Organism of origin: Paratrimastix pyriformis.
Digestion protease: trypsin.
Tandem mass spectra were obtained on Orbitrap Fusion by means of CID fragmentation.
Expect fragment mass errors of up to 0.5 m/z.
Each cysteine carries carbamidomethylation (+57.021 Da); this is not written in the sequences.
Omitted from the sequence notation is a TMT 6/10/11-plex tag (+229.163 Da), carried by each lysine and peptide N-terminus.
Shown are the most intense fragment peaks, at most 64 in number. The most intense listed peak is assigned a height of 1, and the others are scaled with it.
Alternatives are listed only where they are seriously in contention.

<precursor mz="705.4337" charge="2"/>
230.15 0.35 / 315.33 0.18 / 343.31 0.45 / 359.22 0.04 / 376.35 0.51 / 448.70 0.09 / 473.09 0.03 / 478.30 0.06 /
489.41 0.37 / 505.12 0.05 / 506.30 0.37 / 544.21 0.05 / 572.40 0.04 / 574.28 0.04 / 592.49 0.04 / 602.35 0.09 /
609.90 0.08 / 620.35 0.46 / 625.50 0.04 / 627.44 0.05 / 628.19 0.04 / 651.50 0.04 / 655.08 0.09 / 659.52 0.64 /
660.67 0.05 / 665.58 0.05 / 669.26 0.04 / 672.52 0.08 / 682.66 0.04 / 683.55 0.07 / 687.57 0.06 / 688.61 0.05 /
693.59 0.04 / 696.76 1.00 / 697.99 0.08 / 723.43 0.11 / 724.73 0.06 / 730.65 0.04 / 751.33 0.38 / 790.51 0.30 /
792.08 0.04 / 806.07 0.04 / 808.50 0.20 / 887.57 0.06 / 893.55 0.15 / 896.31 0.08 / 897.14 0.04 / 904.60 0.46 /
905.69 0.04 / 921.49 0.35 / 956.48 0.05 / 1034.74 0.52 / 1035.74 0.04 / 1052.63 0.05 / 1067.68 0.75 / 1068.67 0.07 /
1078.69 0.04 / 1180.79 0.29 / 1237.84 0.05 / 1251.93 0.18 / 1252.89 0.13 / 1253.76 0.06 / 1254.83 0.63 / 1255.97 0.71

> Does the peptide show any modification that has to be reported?
Nope.

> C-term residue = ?
Lysine, symbol K.

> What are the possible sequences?
LYNMGLLK 0.99

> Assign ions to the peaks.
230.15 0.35 unassigned / 315.33 0.18 a1+ / 343.31 0.45 b1+ / 359.22 0.04 y1-NH3+ / 376.35 0.51 y1+ / 448.70 0.09 unassigned / 473.09 0.03 unassigned / 478.30 0.06 a2+ /
489.41 0.37 y2+ / 505.12 0.05 unassigned / 506.30 0.37 b2+ / 544.21 0.05 unassigned / 572.40 0.04 unassigned / 574.28 0.04 unassigned / 592.49 0.04 a3+ / 602.35 0.09 b3-H2O+ /
609.90 0.08 unassigned / 620.35 0.46 b3+ / 625.50 0.04 unassigned / 627.44 0.05 unassigned / 628.19 0.04 unassigned / 651.50 0.04 unassigned / 655.08 0.09 unassigned / 659.52 0.64 y4+ /
660.67 0.05 y4+ iso1 / 665.58 0.05 unassigned / 669.26 0.04 unassigned / 672.52 0.08 unassigned / 682.66 0.04 unassigned / 683.55 0.07 unassigned / 687.57 0.06 unassigned / 688.61 0.05 unassigned /
693.59 0.04 unassigned / 696.76 1.00 parent-H2O++ / 697.99 0.08 unassigned / 723.43 0.11 a4+ / 724.73 0.06 unassigned / 730.65 0.04 unassigned / 751.33 0.38 b4+ / 790.51 0.30 y5+ /
792.08 0.04 unassigned / 806.07 0.04 unassigned / 808.50 0.20 b5+ / 887.57 0.06 y6-NH3+ / 893.55 0.15 a6+ / 896.31 0.08 unassigned / 897.14 0.04 unassigned / 904.60 0.46 y6+ /
905.69 0.04 y6+ iso1 / 921.49 0.35 b6+ / 956.48 0.05 unassigned / 1034.74 0.52 b7+ / 1035.74 0.04 b7+ iso1 / 1052.63 0.05 unassigned / 1067.68 0.75 y7+ / 1068.67 0.07 y7+ iso1 /
1078.69 0.04 unassigned / 1180.79 0.29 unassigned / 1237.84 0.05 unassigned / 1251.93 0.18 unassigned / 1252.89 0.13 unassigned / 1253.76 0.06 unassigned / 1254.83 0.63 unassigned / 1255.97 0.71 unassigned